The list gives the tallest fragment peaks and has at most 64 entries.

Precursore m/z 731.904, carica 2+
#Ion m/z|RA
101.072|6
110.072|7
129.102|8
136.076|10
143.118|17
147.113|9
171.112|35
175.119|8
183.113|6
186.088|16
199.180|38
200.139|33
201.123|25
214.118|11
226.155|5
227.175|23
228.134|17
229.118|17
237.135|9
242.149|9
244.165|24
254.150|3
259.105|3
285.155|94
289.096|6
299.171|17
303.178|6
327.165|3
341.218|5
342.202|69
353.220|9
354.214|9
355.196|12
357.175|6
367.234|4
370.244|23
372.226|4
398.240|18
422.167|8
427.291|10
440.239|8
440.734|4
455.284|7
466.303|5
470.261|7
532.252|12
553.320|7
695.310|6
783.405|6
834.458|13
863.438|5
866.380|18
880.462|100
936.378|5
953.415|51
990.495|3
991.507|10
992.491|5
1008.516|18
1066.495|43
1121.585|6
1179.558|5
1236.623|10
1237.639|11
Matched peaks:
- y1 +R, 175.119
- y2 +Q, 303.178
- y3 +H, 440.239
- y4 +I, 553.320
- y6 +TE, 783.405
- y7 +P, 880.462
- y7^2+, 440.734
- y8 +Q, 1008.516
- y10 +DI, 1236.623
- b2 +IL, 227.175
- b3 +D, 342.202
- b4 +I, 455.284
- y7-NH3, 863.438
- y8-H2O, 990.495
- y8-NH3, 991.507
- a2, 199.180
- a4, 427.291
- internal QPT, 327.165
- internal DIQ, 357.175
- internal LDIQ, 470.261
- imm. Q, 101.072
- imm. H, 110.072
Best match: ILDIQPTEIHQR (near certain, 99%)
PTMs: none
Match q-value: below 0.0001
Further peaks fit a co-eluting peptide: VANILSGNYC(cam)QPK, 2+, precursor 732.37. Ions: y1 147.113, b2 171.112, y2 244.165, b3 285.155, y3 372.226, b4 398.240, y4 532.252, y7 866.380, y8 953.415, y9 1066.495

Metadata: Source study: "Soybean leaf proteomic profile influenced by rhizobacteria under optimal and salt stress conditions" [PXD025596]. Sample species: Glycine max. Conditions of this sample: material: leaf; setting: growth chamber, vermiculite; time: 28 days after planting. Digestion enzyme: trypsin. Analysis was carried out on Q Exactive HF.